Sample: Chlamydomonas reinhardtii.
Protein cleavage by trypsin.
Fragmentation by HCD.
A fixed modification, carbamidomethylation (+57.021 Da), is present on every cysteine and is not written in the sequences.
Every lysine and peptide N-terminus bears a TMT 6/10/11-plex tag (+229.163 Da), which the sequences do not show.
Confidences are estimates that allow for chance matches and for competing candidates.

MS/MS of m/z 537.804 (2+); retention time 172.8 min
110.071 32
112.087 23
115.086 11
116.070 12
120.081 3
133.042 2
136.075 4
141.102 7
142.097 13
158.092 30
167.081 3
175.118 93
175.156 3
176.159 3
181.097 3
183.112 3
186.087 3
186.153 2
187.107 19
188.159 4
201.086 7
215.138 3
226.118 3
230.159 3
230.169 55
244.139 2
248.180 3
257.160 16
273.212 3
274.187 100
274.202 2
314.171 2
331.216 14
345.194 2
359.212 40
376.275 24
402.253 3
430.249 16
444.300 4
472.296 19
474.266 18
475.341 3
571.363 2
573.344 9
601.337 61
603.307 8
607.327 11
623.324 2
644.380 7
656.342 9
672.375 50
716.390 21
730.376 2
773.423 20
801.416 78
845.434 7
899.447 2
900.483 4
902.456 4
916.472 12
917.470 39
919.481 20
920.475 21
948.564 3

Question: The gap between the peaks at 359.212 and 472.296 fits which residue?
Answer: Subtraction gives 113.084, which matches the residue mass of leucine or isoleucine (L/I) (113.084).

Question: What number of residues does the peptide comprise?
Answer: It contains 7 residues.

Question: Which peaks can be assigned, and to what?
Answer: 175.118 -> y1, 274.187 -> y2, 474.266 -> y4, 603.307 -> y5, 716.390 -> y6, 359.212 -> b1, 472.296 -> b2, 601.337 -> b3, 672.375 -> b4, 801.416 -> b5, 900.483 -> b6, 158.092 -> y1-17, 257.160 -> y2-17, 331.216 -> a1, 444.300 -> a2, 573.344 -> a3, 644.380 -> a4, 773.423 -> a5, 201.086 -> int(EA), 314.171 -> int(LEA), 112.087 -> imm R-17, 230.169 -> tag ion

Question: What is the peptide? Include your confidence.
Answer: ELEAEVR - 0.95